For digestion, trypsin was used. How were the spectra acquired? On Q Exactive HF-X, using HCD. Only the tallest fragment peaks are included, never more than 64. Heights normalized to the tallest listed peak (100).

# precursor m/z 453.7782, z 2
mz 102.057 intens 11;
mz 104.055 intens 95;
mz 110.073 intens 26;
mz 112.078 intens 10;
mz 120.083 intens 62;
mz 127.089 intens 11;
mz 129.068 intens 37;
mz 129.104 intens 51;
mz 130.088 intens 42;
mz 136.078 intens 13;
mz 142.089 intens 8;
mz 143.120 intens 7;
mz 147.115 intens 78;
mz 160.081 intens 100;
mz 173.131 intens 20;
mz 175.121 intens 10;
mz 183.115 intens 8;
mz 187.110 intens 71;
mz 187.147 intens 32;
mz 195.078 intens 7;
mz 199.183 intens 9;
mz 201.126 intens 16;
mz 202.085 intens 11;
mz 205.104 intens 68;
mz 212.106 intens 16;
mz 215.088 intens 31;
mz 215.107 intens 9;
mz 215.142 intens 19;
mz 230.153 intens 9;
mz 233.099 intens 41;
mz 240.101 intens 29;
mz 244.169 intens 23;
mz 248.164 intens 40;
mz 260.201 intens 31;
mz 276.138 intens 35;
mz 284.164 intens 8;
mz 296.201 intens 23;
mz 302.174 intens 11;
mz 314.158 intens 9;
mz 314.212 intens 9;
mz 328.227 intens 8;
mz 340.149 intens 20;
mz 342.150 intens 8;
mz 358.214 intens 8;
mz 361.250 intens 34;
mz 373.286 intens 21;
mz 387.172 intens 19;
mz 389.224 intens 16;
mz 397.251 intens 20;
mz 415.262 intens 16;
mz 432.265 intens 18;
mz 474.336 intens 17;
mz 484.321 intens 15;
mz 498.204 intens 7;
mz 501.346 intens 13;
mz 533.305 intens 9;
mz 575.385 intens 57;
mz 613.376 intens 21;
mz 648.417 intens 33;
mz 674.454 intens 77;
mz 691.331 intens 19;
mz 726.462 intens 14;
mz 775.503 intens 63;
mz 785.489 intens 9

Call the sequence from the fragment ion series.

The precursor at m/z 453.7782 with charge 2+ has a neutral mass of 905.542 Da.

y ladder as read from the C-terminus, with water plus a proton (19.018) as the base:
y1 147.115: +128.097 = K
y2 248.164: +101.049 = T
y3 361.250: +113.086 = L/I
y4 474.336: +113.086 = L/I
y5 575.385: +101.049 = T
y6 674.454: +99.069 = V
y7 775.503: +101.049 = T
Delta mass, final y ion to intact peptide (MH+): 131.05 = M

So the match is MTVTIITK, and its mass works out to 905.526 Da. These steps cannot tell L from I.

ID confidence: 0.99
Peak labels:
| m/z | ion |
|---|---|
| 104.055 | imm. M |
| 129.104 | y1-H2O |
| 130.088 | y1-NH3 |
| 147.115 | y1 |
| 205.104 | a2 |
| 215.088 | b2-H2O |
| 230.153 | y2-H2O |
| 233.099 | b2 |
| 248.164 | y2 |
| 284.164 | int(TVT-H2O) |
| 296.201 | int(VTI-H2O) |
| 302.174 | int(TVT) |
| 314.158 | b3-H2O |
| 314.212 | int(VTI) |
| 328.227 | int(TII) |
| 361.250 | y3 |
| 415.262 | int(TVTI) |
| 474.336 | y4 |
| 575.385 | y5 |
| 674.454 | y6 |
| 775.503 | y7 |